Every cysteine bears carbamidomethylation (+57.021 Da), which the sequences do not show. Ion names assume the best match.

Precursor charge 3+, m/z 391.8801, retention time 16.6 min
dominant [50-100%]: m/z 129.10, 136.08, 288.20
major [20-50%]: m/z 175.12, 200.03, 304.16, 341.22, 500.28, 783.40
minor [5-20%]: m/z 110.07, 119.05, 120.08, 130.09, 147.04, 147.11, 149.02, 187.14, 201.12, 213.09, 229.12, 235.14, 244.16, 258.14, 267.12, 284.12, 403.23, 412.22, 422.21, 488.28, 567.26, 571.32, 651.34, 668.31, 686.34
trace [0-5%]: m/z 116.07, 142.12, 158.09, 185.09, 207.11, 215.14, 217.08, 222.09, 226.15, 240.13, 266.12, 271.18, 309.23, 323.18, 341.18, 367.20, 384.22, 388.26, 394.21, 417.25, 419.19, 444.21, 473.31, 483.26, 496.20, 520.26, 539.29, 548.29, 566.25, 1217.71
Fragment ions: {"y1+ +R": 175.12, "y2+ +I": 288.20, "y3+ +D": 403.23, "y4+ +P": 500.28, "y5+ +A": 571.32, "y6+ +D": 686.34, "y7+ +P": 783.40, "b4+": 488.28, "y1-NH3+": 158.09, "y2-NH3+": 271.18, "y4-NH3+": 483.26, "a2+": 235.14, "PD-CO internal": 185.09, "DI-CO internal": 201.12, "PD internal": 213.09, "KP internal": 226.15, "DI internal": 229.12, "PDA internal": 284.12, "KPD internal": 341.18, "KPDA internal": 412.22, "PDAPD internal": 496.20, "imm(Y)": 136.08}
Rank 1: YVKPDAPDIR (firm, 99%)
Molecular formula: C53H84N14O16 | Precursor error: -0.4 ppm | Bonds covered: 7 of 9 | Protein: UDP-glucuronosyltransferase 1-1 isoform X1 (LOC107965199, A0A7M7ITZ0) | Neutral mass: 1172.618 Da

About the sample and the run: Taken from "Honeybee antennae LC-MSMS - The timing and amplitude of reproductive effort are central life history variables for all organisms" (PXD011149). Source organism: Apis mellifera. For digestion, trypsin was used. The mass spectrometer used for acquisition was Q Exactive.